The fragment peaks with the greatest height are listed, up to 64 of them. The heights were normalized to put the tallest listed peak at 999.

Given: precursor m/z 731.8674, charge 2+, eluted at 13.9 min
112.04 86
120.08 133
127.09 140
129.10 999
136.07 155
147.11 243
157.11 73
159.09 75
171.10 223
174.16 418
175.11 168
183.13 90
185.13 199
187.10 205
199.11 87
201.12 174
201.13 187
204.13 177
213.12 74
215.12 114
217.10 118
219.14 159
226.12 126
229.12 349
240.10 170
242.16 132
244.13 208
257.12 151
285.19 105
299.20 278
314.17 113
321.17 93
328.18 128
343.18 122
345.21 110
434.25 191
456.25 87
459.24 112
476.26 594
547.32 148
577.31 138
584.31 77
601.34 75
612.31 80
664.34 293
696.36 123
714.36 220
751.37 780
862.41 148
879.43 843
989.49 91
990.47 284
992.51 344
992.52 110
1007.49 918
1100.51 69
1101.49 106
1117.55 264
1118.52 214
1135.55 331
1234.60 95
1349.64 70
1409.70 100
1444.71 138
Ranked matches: no reliable match
Precursor neutral mass: 1461.720 Da

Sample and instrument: The sample was digested using trypsin.